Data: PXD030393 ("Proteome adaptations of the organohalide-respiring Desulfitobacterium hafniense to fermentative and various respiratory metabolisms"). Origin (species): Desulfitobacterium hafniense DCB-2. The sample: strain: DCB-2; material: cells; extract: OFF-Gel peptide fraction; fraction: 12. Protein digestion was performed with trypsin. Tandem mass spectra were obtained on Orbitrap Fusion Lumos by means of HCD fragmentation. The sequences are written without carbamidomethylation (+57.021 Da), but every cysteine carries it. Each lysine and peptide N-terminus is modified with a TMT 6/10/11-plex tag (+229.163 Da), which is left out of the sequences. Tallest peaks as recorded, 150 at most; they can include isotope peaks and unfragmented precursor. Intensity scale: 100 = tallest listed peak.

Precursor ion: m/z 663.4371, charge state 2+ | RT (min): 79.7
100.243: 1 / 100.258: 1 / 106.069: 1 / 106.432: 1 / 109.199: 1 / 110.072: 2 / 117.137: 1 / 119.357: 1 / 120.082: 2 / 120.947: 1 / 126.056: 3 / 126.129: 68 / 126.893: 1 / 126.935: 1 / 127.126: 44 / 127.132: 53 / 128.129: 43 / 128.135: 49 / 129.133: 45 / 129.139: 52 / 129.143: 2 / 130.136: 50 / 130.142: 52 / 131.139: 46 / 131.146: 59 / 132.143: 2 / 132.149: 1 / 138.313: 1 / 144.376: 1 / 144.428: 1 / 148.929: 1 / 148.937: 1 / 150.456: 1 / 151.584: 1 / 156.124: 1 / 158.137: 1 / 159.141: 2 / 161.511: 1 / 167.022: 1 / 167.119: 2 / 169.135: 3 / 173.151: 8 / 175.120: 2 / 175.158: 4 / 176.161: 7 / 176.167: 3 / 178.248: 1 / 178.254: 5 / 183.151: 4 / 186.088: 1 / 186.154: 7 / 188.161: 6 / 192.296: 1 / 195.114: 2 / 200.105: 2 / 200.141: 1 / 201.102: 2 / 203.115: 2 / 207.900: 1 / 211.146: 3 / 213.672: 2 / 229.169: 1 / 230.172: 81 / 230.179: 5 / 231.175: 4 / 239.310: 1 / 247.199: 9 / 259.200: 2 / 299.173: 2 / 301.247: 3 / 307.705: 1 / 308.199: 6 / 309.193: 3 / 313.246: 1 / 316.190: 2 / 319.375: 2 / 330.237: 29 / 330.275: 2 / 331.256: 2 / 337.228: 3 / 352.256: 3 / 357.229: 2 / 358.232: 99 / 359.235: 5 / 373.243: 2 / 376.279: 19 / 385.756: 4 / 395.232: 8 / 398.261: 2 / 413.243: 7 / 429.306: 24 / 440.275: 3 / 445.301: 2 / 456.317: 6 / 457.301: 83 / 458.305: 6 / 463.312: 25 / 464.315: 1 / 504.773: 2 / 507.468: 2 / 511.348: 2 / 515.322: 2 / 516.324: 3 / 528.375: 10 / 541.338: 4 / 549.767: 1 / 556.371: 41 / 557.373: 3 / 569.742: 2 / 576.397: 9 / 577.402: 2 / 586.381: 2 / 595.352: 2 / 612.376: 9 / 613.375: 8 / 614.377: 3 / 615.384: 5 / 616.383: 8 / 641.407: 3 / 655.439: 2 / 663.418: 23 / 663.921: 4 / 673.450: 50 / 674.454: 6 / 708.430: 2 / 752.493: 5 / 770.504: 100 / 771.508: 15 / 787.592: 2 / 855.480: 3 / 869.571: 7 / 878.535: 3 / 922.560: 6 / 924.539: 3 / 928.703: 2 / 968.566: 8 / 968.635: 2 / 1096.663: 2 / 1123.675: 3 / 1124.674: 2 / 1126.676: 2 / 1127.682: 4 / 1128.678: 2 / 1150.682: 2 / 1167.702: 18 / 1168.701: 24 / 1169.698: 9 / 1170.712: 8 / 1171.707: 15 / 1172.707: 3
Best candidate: QVVPPLSK
Est. probability: 0.99
Mods: only the fixed ones
Molecular formula: C56[13C]8H110N12[15N]2O15
Explained intensity: 78%
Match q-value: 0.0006
Protein: inorganic diphosphatase (Dhaf_1515, B8FP42)
Residues: 533-540
Species: Desulfitobacterium hafniense
Observed mass: 1324.860 Da
Identified fragments: y1 376.279, y2 463.312, y3 576.397, y4 673.450, y4++ 337.228, y5 770.504, y5++ 385.756, y6 869.571, y7 968.635, b1 358.232, b2 457.301, b3 556.371, y2-H2O 445.301, y4-H2O 655.439, y5-H2O 752.493, b2-NH3 440.275, a1 330.237, a2 429.306, a3 528.375, int PP-CO 167.119, int PL-CO 183.151, int PP 195.114, int PL 211.146, int PPL 308.199, int PPLS 395.232, intact tag 230.172, reporter 126.129, reporter 127.126, reporter 127.132, reporter 128.129, reporter 128.135, reporter 129.133, reporter 129.139, reporter 129.143, reporter 130.136, reporter 130.142, reporter 131.139, reporter 131.146, reporter M+1 132.143, reporter M+1 132.149, intact tag M+1 231.175, b1 M+1 359.235, b2 M+1 458.305, y2 M+1 464.315, b3 M+1 557.373, y3 M+1 577.402, y4 M+1 674.454, y5 M+1 771.508